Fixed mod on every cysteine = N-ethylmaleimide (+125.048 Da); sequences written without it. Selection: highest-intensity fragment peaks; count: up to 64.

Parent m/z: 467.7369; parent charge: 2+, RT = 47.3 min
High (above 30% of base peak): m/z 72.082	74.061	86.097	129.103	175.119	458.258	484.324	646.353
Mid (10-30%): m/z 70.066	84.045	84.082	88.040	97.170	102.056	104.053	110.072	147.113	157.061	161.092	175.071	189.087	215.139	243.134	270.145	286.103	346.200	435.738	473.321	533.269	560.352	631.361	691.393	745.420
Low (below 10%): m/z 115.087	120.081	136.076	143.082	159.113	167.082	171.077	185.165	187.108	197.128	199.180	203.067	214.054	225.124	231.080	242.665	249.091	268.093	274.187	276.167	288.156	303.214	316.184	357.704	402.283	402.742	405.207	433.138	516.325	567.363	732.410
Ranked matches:
1. DSTM(ox)PLVR (confident, 99%)
Chemical formula: C38H67N11O14S
Calculated mass: 933.4590 Da
Precursor mass error: +0.3 ppm
Share of listed intensity explained: 42%
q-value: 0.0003
Protein match: RE59932p (Dmel\CG12121, Q9W366)
Residues: 357-364
Taxon: Drosophila melanogaster
Neutral mass: 933.459 Da
Order not shown by the fragments: D1-S2, P5-L6
Peak labels:
484.324,y(4)
86.097,immonium L/I
72.082,immonium V
175.119,y(1)
74.061,immonium T
286.103,b(3)-H2O
104.053,immonium M
70.066,immonium P
631.361,y(5)
435.738,parent-CH4SO++
88.040,a(1)
175.071,a(2)
732.410,y(6)
316.184,y(5)++
274.187,y(2)
203.067,b(2)
567.363,y(5)-CH4SO
433.138,b(4)-H2O
357.704,y(6)-H2O++
242.665,y(4)++
Likely also present: TSVLQETR, 2+, precursor 467.25. Ions: b(2) 189.087, y(2) 276.167, b(3) 288.156, y(3) 405.207, y(4) 533.269, y(5) 646.353, y(6) 745.420

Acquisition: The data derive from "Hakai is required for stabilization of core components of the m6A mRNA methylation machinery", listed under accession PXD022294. The biological material was derived from Drosophila melanogaster. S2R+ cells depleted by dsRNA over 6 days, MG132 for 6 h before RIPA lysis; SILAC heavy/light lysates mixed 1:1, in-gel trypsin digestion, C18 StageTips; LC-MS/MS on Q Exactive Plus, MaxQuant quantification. The sample: strain: S2R+; material: cells; genotype: control knockdown (lacZ dsRNA). Proteins were digested with trypsin. For these measurements the instrument was Q Exactive Plus and fragmentation was done by HCD.